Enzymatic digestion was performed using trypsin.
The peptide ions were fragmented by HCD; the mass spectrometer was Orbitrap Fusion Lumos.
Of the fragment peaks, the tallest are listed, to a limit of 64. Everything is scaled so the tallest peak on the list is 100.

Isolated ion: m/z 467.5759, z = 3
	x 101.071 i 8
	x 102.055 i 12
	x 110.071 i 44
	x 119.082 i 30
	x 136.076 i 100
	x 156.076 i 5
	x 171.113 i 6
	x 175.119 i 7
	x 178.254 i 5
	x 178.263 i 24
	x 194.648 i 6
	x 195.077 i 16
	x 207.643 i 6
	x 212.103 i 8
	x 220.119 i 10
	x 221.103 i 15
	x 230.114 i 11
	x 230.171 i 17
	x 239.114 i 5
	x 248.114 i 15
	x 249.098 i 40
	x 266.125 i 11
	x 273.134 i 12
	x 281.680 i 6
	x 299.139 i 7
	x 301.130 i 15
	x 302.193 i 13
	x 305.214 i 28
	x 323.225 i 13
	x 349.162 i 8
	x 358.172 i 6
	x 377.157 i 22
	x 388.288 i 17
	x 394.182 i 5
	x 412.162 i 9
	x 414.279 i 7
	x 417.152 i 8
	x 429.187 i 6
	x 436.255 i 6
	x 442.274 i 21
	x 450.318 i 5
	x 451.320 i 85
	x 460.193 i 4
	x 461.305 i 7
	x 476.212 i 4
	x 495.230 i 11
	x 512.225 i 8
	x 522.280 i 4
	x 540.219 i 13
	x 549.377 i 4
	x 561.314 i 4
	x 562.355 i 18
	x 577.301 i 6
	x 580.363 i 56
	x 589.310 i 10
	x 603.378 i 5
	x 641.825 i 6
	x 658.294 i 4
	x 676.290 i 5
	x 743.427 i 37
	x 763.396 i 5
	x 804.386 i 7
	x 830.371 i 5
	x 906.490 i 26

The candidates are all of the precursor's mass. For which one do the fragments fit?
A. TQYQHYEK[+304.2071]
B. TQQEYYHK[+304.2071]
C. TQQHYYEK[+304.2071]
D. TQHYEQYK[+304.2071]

The answer is TQQHYYEK[+304.2071], option C. Totals of matched b and y ions: 5 for A, 4 for B, 9 for C and 2 for D.

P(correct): 99%
Peak annotations:
m/z 451.320: y1
m/z 580.363: y2
m/z 743.427: y3
m/z 906.490: y4
m/z 522.280: y5++
m/z 230.114: b2
m/z 358.172: b3
m/z 495.230: b4
m/z 658.294: b5
m/z 562.355: y2-H2O
m/z 281.680: y2-H2O++
m/z 577.301: y6-H2O++
m/z 641.825: y7-NH3++
m/z 212.103: b2-H2O
m/z 239.114: b4-H2O++
m/z 266.125: internal-QH
m/z 273.134: internal-HY-CO
m/z 301.130: internal-HY
m/z 394.182: internal-QQH
m/z 429.187: internal-QHY
m/z 101.071: Imm-Q
m/z 102.055: Imm-E
m/z 110.071: Imm-H
m/z 136.076: Imm-Y
m/z 305.214: whole tag